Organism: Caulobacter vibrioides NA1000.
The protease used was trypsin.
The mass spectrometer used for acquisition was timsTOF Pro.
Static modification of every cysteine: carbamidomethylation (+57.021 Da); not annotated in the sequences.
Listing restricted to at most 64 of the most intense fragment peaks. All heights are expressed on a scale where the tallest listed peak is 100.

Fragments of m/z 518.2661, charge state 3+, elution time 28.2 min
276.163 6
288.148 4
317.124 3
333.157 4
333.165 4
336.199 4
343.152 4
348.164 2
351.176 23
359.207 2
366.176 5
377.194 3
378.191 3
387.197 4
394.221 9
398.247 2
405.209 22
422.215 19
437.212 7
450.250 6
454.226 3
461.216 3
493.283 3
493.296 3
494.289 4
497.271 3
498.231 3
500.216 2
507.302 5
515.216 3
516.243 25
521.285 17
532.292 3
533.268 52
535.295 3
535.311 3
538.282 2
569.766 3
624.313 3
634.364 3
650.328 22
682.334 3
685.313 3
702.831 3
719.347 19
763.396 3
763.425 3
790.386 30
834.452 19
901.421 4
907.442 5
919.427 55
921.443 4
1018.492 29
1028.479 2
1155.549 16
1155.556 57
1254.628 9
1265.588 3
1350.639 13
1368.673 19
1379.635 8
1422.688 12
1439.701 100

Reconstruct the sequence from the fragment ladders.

Precursor m/z 518.2661 at 3+ works out to 1551.776 Da neutral mass.

The y series is read from the C-terminus and starts from water plus a proton (19.018):
y2 276.163: +257.145 = a gap (could be E + K, or R + T, in either order)
y3 405.209: +129.046 = E
y4 533.268: +128.059 = Q
y5 719.347: +186.079 = W
y6 790.386: +71.039 = A
y7 919.427: +129.041 = E
y8 1018.492: +99.065 = V
y9 1155.556: +137.064 = H
y10 1254.628: +99.072 = V
y11 1368.673: +114.045 = N
y12 1439.701: +71.028 = A
Taking the last y ion from MH+ leaves 113.08 = L/I

b ladder from the N-terminus, baseline proton = 1.007:
b? 398.247: +397.240 = a gap, left open
b? 535.295: +137.048 = H
b? 634.364: +99.069 = V
b? 763.396: +129.032 = E
b? 834.452: +71.056 = A

From these steps alone: LANVHVEAWQE[gap 257.145]. Mass does not tell L from I, so L stands for either.

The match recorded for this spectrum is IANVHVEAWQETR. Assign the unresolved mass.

The gap of 257.145 is TR, calculated 257.149.
Calculated mass 1551.779 Da; observed 1551.776 Da.

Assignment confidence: 0.99
Peak annotations:
276.16 → y2
405.21 → y3
533.27 → y4
719.35 → y5
790.39 → y6
919.43 → y7
1018.49 → y8
1155.56 → y9
1254.63 → y10
1368.67 → y11
1439.70 → y12
398.25 → b4
535.30 → b5
634.36 → b6
763.40 → b7
834.45 → b8
387.20 → y3-H2O
516.24 → y4-NH3
351.18 → y5-H2O²⁺
901.42 → y7-H2O
569.77 → y9-NH3²⁺
1350.64 → y11-H2O
1422.69 → y12-NH3
507.30 → a5
348.16 → int(HVE-H2O)
366.18 → int(HVE)
422.22 → int(ANVH)
437.21 → int(HVEA)